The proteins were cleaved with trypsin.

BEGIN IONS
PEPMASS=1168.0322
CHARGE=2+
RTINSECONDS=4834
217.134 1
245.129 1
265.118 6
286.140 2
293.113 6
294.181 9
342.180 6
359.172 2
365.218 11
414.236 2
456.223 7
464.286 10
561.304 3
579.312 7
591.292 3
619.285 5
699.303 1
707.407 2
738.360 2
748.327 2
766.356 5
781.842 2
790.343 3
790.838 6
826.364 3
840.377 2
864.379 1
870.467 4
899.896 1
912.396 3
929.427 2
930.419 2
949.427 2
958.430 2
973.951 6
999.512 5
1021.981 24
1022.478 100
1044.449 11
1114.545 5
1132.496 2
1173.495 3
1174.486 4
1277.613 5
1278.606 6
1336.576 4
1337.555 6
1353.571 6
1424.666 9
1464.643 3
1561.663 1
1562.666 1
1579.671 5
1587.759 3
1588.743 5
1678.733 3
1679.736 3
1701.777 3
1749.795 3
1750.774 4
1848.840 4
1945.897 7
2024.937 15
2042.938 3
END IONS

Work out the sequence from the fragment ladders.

The precursor ion at m/z 1168.0322 carries charge 2+, so its neutral mass is 2334.050 Da.

The y-ion series, read from the C-terminus, with a start of 19.018 (water plus a proton):
y2 294.181: +275.163 = possibly F + K (order not shown)
y3 365.218: +71.037 = A
y4 464.286: +99.068 = V
y5 579.312: +115.026 = D
y6 707.407: +128.095 = K
y7 870.467: +163.060 = Y
y8 999.512: +129.045 = E
y9 1114.545: +115.033 = D
y10 1277.613: +163.068 = Y
y11 1424.666: +147.053 = F
y13 1701.777: +277.111 = possibly N + Y (order not shown)
y14 1848.840: +147.063 = F
y15 1945.897: +97.057 = P
y16 2042.938: +97.041 = P
Final y -> MH+: 292.12 = possibly E + Y (order not shown)

The b series goes from the N-terminus, and its starting value is a proton (1.007):
b2 293.113: +292.106 = possibly E + Y (order not shown)
b? 748.327: +455.214 = an unassigned stretch

From b 748.327, y 1701.777 and the neutral mass: 114.04 = N
From b 748.327, y 1424.666 and the neutral mass: 163.07 = Y

That gives (292.106 Da)PPFNYFYDEYKDVA(275.163 Da); these steps do not settle the rest.

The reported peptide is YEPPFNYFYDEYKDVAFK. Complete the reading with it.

292.106: YE, 292.106 by calculation
275.163: FK, 275.163 by calculation
Calculated mass 2334.052 Da; observed 2334.050 Da.

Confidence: confident
Peak identities:
* 265.12 = a2+
* 286.14 = int. DVA
* 293.11 = b2+
* 294.18 = y2+
* 342.18 = int. PPF
* 359.17 = int. PFN
* 365.22 = y3+
* 414.24 = int. KDVA
* 456.22 = int. PPFN
* 464.29 = y4+
* 561.30 = y5-H2O+
* 579.31 = y5+
* 619.29 = int. PPFNY
* 707.41 = y6+
* 748.33 = b6+
* 766.36 = int. PPFNYF
* 870.47 = y7+
* 999.51 = y8+
* 1021.98 = y16++
* 1114.55 = y9+
* 1277.61 = y10+
* 1278.61 = y10+ isotope
* 1424.67 = y11+
* 1701.78 = y13+
* 1848.84 = y14+
* 1945.90 = y15+
* 2024.94 = y16-H2O+
* 2042.94 = y16+